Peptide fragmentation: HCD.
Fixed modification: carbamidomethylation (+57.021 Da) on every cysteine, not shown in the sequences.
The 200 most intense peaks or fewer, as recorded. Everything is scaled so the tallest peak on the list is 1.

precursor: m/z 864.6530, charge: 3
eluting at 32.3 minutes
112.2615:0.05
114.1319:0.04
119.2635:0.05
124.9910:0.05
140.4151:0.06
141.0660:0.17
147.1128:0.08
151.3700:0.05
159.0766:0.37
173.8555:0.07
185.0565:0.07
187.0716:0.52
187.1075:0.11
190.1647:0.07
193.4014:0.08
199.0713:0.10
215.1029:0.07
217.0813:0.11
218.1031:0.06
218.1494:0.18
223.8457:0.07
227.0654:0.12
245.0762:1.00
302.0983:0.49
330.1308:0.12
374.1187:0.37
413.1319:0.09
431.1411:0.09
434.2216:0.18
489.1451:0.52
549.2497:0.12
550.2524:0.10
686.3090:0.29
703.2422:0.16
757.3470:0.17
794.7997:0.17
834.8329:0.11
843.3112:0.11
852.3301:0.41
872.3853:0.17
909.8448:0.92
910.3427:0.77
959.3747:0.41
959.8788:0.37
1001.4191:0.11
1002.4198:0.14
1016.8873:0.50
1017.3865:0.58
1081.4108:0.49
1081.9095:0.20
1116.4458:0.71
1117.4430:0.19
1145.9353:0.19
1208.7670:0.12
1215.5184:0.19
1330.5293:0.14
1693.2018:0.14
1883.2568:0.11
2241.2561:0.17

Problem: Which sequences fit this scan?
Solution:
#1 GEDEEDVDDEEDVDEDAHDSEAK - confident, 99%

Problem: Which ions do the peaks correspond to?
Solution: 147.1128 (y1); 218.1494 (y2); 434.2216 (y4); 549.2497 (y5); 686.3090 (y6); 757.3470 (y7); 872.3853 (y8); 1001.4191 (y9); 1116.4458 (y10); 1215.5184 (y11); 1330.5293 (y12); 852.3301 (y15²⁺); 909.8448 (y16²⁺); 959.3747 (y17²⁺); 1016.8873 (y18²⁺); 1081.4108 (y19²⁺); 1145.9353 (y20²⁺); 187.0716 (b2); 302.0983 (b3); 431.1411 (b4); 413.1319 (b4-H2O); 159.0766 (a2); 187.1075 (internal DV-CO); 199.0713 (internal SE-H2O); 215.1029 (internal DV); 217.0813 (internal SE); 227.0654 (internal ED-H2O); 245.0762 (internal ED); 330.1308 (internal DVD); 374.1187 (internal EDE); 489.1451 (internal DEED); 910.3427 (y16²⁺ 13C); 959.8788 (y17²⁺ 13C); 1017.3865 (y18²⁺ 13C); 1081.9095 (y19²⁺ 13C); 1117.4430 (y10 13C)

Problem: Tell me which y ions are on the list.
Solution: y1, y2, y4, y5, y6, y7, y8, y9, y10, y11, y12, y15, y16, y17, y18, y19 and y20.

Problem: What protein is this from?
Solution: Coiled-coil domain-containing protein 34 (CCDC34, Q96HJ3), residues 84 to 106.

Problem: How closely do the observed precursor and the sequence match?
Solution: The error is -2.1 ppm relative to the theoretical m/z of 864.6548.

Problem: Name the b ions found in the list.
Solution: b2, b3 and b4.